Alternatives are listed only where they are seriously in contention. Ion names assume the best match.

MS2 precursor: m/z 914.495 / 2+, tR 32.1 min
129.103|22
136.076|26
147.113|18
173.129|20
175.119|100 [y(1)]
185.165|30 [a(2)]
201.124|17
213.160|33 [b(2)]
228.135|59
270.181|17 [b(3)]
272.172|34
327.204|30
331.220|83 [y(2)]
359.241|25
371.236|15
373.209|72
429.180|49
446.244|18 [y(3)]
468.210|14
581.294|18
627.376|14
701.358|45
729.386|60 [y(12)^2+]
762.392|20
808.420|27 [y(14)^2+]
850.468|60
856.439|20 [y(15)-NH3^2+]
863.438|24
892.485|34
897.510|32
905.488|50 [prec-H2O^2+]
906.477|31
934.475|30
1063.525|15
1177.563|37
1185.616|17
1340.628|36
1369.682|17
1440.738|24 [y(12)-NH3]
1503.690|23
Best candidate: VLGTPVETIELTEDRR - 90%
Chemical formula: C78H134N22O28; Theoretical neutral mass: 1826.9738 Da; Explained intensity: 35%; Bond coverage: 6 of 15; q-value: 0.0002; Protein: Multifunctional protein CAD (CAD, P27708); Taxon: Homo sapiens; Precursor neutral mass: 1826.975 Da
Probably co-isolated: INVYYNEATGGNYVPR/2 at m/z 915.45, with 228.135 is b(2); 272.172 is y(2); 327.204 is b(3); 762.392 is y(7); 863.438 is y(8); 934.475 is y(9); 1063.525 is y(10); 1177.563 is y(11); 1340.628 is y(12); 1503.690 is y(13)

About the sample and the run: The sample comes from Homo sapiens. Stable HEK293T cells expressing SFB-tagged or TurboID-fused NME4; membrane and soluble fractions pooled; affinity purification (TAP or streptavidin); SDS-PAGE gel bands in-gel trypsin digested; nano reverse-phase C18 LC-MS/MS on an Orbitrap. Recorded for this sample: strain: HEK293T; material: cells; treatment: bait: NME4. Enzyme: trypsin. Which instrument and fragmentation? Q Exactive HF and HCD.